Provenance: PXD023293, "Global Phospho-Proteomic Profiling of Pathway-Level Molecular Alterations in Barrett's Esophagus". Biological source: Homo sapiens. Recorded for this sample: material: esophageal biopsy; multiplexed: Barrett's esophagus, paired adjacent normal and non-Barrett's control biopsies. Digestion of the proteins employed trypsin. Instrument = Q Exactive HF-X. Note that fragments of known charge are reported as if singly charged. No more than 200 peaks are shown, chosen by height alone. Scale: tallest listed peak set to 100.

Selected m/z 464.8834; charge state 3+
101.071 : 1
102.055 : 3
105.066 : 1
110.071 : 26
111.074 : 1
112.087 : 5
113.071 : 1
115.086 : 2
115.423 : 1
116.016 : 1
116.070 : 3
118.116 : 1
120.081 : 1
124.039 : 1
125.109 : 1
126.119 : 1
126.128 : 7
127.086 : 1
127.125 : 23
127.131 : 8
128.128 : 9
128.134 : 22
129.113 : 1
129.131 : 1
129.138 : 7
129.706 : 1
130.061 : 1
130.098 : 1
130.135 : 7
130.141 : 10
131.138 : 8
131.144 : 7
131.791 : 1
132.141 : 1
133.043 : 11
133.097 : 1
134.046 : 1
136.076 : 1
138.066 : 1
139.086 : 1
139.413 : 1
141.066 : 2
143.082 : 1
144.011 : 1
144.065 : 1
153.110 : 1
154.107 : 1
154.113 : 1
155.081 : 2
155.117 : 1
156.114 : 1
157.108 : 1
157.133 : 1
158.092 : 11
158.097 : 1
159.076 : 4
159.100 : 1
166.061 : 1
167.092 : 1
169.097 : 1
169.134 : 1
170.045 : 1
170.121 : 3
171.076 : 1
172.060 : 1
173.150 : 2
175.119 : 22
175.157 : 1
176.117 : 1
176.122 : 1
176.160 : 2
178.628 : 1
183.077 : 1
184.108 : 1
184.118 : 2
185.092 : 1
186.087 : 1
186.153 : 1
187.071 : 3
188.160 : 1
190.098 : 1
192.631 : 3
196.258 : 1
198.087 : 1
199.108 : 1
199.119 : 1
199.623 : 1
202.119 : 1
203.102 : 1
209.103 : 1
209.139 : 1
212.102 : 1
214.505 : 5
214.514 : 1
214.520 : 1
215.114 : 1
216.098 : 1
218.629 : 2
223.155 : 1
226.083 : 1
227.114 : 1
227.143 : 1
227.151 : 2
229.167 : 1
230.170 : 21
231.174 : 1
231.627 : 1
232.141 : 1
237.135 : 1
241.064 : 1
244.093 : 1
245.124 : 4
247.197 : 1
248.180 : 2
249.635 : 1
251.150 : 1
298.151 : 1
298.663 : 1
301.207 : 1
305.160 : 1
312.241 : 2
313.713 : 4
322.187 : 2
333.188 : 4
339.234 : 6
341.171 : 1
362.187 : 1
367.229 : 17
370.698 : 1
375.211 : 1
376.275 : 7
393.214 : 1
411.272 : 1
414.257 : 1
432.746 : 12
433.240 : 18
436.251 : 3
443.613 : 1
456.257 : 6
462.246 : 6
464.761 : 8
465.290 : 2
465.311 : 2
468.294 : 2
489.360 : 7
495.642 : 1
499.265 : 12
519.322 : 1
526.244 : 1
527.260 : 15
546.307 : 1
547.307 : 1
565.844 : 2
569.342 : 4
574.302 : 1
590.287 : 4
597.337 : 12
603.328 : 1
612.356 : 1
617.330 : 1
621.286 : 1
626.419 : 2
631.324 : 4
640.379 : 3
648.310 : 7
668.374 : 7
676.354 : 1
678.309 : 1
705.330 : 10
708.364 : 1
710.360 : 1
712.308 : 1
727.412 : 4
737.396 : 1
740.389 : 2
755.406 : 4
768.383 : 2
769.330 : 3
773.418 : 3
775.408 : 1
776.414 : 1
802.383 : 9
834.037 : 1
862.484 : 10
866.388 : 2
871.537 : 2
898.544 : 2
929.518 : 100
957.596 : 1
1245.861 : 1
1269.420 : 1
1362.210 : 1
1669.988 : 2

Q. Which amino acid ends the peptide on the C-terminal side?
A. Arginine, written R.

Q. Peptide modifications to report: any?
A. Yes. Modification entry: a TMT 6/10/11-plex tag on the N-terminus, carbamidomethylation on C2 and oxidation on M8.

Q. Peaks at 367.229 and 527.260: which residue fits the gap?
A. The observed gap, 160.031, agrees with the residue mass of cysteine (C) with carbamidomethylation, 160.031.

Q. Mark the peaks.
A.
m/z 102.055: imm(E)
m/z 110.071: imm(H)
m/z 111.074: imm(H)+i
m/z 112.087: imm(R-NH3)
m/z 120.081: imm(F)
m/z 126.119: tag reporter
m/z 126.128: tag reporter
m/z 127.125: tag reporter
m/z 127.131: tag reporter
m/z 128.128: tag reporter
m/z 128.134: tag reporter
m/z 129.113: imm(R)
m/z 129.131: tag reporter
m/z 129.138: tag reporter
m/z 130.135: tag reporter
m/z 130.141: tag reporter
m/z 131.138: tag reporter
m/z 131.144: tag reporter
m/z 132.141: tag reporter+i
m/z 133.043: imm(C(cam))
m/z 134.046: imm(C(cam))+i
m/z 157.108: y1-H2O
m/z 158.092: y1-NH3
m/z 175.119: y1
m/z 176.122: y1+i
m/z 184.118: b1²⁺
m/z 212.102: PGG internal
m/z 226.083: GGE-H2O internal
m/z 230.170: whole tag
m/z 231.174: whole tag+i
m/z 244.093: GGE internal
m/z 305.160: y2-NH3
m/z 322.187: y2
m/z 339.234: a1
m/z 341.171: b4²⁺
m/z 367.229: b1
m/z 462.246: y4-CH4SO
m/z 499.265: a2
m/z 526.244: y4
m/z 527.260: b2
m/z 648.310: y6-CH4SO
m/z 705.330: y7-CH4SO
m/z 712.308: y6
m/z 769.330: y7
m/z 802.383: y8-CH4SO
m/z 866.388: y8

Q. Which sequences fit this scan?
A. {"(+229.16)-HC(+57.02)PGGEGM(+15.99)FR": "99%"}

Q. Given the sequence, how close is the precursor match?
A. With a calculated m/z of 464.8832, the error comes to +0.5 ppm.

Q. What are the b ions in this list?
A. b1, b2 and b4.